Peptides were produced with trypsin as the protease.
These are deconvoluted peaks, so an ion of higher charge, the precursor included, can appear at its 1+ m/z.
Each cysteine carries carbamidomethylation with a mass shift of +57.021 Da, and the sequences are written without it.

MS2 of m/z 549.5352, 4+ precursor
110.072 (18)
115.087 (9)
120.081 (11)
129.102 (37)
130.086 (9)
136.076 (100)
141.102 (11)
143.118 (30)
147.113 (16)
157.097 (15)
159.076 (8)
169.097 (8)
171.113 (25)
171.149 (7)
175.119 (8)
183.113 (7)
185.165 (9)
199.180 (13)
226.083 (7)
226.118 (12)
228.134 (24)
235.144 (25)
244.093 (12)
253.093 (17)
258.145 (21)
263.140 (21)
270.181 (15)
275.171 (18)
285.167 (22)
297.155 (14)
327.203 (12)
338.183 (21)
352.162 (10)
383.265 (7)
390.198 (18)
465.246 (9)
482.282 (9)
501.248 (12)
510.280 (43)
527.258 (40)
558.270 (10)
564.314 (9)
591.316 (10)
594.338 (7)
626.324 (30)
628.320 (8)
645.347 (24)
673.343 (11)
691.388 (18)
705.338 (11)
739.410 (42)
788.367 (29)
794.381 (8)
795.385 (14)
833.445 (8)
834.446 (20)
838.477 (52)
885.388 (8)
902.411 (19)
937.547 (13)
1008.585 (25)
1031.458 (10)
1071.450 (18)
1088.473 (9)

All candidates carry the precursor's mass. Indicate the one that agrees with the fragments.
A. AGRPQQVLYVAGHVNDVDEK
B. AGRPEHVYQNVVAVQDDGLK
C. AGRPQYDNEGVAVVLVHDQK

Candidate C. Looking at matched b and y ions, we get 3 for A, 3 for B and 16 for C.

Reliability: 99%
Fragment annotation: imm H = 110.072, y1-H2O = 129.102, y1-NH3 = 130.086, imm Y = 136.076, internal-VA-CO = 143.118, y1 = 147.113, internal-GV = 157.097, internal-VA = 171.113, internal-NE-H2O = 226.083, internal-PQ = 226.118, internal-GVA = 228.134, internal-NE = 244.093, internal-HD = 253.093, y2-NH3 = 258.145, internal-VAV = 270.181, y2 = 275.171, b3 = 285.167, internal-GVAV = 327.203, internal-VHD = 352.162, internal-AVVL = 383.265, y3 = 390.198, internal-LVHD = 465.246, a5 = 482.282, b5 = 510.280, y4 = 527.258, y5 = 626.324, a6 = 645.347, b6 = 673.343, y6 = 739.410, b7 = 788.367, y7 = 838.477, b8-NH3 = 885.388, b8 = 902.411, y8 = 937.547, y9 = 1008.585, b9 = 1031.458, b10-NH3 = 1071.450, b10 = 1088.473